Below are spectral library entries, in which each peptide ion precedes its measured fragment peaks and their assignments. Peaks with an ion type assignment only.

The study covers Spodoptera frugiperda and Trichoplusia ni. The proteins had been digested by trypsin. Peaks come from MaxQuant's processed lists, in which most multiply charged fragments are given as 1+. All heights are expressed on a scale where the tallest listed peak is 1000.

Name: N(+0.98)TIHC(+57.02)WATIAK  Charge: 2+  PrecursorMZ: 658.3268
[
    986.487 : 251 y(8)
    985.419 : 38 b(8)
    967.408 : 154 b(8)-H2O
    884.371 : 71 b(7)
    849.431 : 124 y(7)
    813.332 : 59 b(6)
    785.339 : 39 a(6)
    689.398 : 57 y(6)
    627.253 : 76 b(5)
    503.319 : 36 y(5)
    467.225 : 79 b(4)
    439.229 : 48 a(4)
    432.282 : 44 y(4)
    418.153 : 28 int(C(+57.02)WA)
    347.115 : 38 int(C(+57.02)W)
    331.234 : 45 y(3)
    298.097 : 71 int(HC(+57.02))
    251.150 : 51 int(IH)
    218.150 : 269 y(2)
    217.082 : 59 b(2)
    215.139 : 37 int(TI)
    201.124 : 40 y(2)-NH3
    200.139 : 101 y(2)-H2O
    197.129 : 37 int(TI-H2O)
    189.087 : 35 a(2)
    187.144 : 53 int(TI-CO)
    147.113 : 283 y(1)
    130.086 : 198 y(1)-NH3
    129.102 : 331 y(1)-H2O
    110.072 : 1000 imm(H)
]
Probability correct: 98%